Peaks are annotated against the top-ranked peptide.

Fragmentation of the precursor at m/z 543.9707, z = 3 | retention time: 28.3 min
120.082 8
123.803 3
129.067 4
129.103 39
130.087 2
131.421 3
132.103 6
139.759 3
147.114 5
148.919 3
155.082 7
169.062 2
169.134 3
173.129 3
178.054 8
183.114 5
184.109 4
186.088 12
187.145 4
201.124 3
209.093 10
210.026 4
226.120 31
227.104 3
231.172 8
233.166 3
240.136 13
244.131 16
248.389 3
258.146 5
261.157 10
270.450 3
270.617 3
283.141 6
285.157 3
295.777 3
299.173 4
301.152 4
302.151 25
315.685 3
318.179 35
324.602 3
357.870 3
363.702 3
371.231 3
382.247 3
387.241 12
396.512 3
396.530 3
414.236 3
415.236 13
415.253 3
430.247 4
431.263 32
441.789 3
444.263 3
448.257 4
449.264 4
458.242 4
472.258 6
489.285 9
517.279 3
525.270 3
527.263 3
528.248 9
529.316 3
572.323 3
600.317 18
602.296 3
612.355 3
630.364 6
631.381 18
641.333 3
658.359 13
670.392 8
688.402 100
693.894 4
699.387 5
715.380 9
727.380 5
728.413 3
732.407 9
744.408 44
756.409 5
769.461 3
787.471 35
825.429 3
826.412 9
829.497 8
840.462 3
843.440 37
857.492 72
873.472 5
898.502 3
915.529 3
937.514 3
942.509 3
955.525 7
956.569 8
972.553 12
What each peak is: 120.082 Imm-F; 129.103 y1-H2O+; 130.087 y1-NH3+; 147.114 y1+; 155.082 int. PG; 173.129 int. SL-CO; 183.114 int. SL-H2O; 186.088 int. GQ; 201.124 int. SL; 226.120 b2-H2O+; 227.104 b2-NH3+; 240.136 int. GSL-H2O; 244.131 b2+; 258.146 int. GSL; 261.157 y2+; 285.157 int. GQV; 299.173 int. IGQ; 301.152 y3-NH3+; 302.151 int. PGF; 318.179 y3+; 371.231 int. GSLL; 414.236 y4-NH3+; 415.236 int. PGFI; 430.247 int. KPGF; 431.263 y4+; 449.264 y9-H2O++; 472.258 int. PGFIG; 527.263 b5-H2O+; 528.248 b5-NH3+; 600.317 int. PGFIGQ; 630.364 a6+; 631.381 y6+; 641.333 b6-NH3+; 658.359 b6+; 670.392 y7-H2O+; 688.402 y7+; 693.894 y14++; 715.380 b7+; 769.461 y8-H2O+; 787.471 y8+; 825.429 b8-H2O+; 826.412 b8-NH3+; 843.440 b8+; 898.502 y9-NH3+; 915.529 y9+; 942.509 b9+; 955.525 y10-NH3+; 972.553 y10+
Hits:
  DKPGFIGQVGSLLGNK (prob. 0.99)
Formula: C73H120N20O22 | Mass error: +1.0 ppm | Explained intensity: 65% | Bonds covered: 10 of 15 | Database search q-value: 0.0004 | Species: Kuenenia stuttgartiensis | Order taken from the database: D1-K2, P3-I6, S11-L12

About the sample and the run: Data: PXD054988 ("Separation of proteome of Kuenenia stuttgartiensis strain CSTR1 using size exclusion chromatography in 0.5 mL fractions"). This sample is of Candidatus Kuenenia stuttgartensis origin. Experimental condition: run type: fraction series; strain: CSTR1; material: cell extract; extract: size exclusion fraction F18 (0.5 mL); fraction: F18. Digest: trypsin. How were the spectra acquired? On Orbitrap Fusion, using HCD.